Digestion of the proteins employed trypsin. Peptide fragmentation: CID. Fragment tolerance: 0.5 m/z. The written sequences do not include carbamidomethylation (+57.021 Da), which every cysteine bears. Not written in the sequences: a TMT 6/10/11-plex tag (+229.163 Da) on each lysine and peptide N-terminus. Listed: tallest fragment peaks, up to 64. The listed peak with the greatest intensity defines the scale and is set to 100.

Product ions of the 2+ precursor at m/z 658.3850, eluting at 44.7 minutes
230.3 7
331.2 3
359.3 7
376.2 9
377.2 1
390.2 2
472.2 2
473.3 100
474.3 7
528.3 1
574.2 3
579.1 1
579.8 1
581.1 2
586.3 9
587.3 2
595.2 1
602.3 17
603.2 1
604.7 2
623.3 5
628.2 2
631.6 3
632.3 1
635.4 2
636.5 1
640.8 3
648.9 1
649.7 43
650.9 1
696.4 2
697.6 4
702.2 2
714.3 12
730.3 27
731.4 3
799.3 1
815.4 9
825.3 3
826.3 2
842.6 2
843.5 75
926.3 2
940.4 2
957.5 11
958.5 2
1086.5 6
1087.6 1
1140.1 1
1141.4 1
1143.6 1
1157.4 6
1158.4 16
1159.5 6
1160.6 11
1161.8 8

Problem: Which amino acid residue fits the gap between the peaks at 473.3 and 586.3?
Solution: For a gap of 113.0, the match is leucine or isoleucine (L/I), with residue mass 113.1.

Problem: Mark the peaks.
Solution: 376.2 [y1 +K], 473.3 [y2 +P], 586.3 [y3 +I], 714.3 [y4 +Q], 843.5 [y5 +E], 957.5 [y6 +N], 602.3 [b3 +ENE], 730.3 [b4 +Q], 696.4 [y4-H2O], 697.6 [y4-NH3], 331.2 [a1], 574.2 [a3], 815.4 [a5], 649.7 [prec-H2O^2], 377.2 [y1 13C], 474.3 [y2 13C], 587.3 [y3 13C], 603.2 [b3 13C], 731.4 [b4 13C], 958.5 [y6 13C]

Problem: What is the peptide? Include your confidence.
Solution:
#1 ENEQIPK (0.99)

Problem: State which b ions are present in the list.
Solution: b3 and b4.

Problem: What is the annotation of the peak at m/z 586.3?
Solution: At m/z 586.3 the ion is y3, which denotes the last 3 residues (IPK), charge 1+.

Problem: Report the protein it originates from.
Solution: N-chimaerin (Chn1, Q91V57), residues 195 to 201.

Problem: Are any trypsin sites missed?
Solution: The peptide contains none.